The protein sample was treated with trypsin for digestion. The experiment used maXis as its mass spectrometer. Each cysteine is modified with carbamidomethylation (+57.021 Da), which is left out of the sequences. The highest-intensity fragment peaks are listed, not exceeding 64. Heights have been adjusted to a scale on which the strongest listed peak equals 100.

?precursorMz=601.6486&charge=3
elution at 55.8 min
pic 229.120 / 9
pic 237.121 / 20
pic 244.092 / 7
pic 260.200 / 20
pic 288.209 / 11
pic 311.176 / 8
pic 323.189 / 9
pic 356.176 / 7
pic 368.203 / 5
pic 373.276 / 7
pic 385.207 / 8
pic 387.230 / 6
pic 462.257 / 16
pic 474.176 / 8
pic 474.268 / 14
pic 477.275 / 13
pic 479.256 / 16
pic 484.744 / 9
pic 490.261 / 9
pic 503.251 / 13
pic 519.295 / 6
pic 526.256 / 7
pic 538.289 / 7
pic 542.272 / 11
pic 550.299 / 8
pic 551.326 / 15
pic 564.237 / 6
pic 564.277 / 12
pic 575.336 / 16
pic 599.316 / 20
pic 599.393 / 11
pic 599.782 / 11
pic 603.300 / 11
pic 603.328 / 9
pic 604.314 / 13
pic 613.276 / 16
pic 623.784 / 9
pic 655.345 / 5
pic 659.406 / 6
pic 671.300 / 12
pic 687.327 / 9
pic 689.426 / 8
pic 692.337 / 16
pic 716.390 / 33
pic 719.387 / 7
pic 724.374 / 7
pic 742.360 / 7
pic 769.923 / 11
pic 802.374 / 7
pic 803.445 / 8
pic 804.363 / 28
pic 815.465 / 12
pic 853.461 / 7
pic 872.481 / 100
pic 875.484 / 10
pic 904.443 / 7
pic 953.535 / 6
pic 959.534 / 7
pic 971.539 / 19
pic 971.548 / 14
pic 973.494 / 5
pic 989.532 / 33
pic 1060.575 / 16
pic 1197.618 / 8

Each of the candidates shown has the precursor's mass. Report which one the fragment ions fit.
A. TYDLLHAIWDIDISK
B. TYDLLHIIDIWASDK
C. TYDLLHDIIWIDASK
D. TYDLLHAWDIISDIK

Pick D, TYDLLHAWDIISDIK. Matching b and y ions: 7 for A, 4 for B, 4 for C and 9 for D.

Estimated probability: 99%
Ion assignments:
  989.532 y8
  260.200 y2
  237.121 a2
  599.316 y10(2+)
  462.257 y4
  575.336 y5
  1060.575 y9
  769.923 y13(2+)
  1197.618 y10
  803.445 y7
Looks chimeric with: DLVGVLEDAIR, 2+, precursor 600.33. Ions: b2 229.120, b4 385.207, y4 474.268, y6 716.390, y7 815.465, y8 872.481, y9 971.548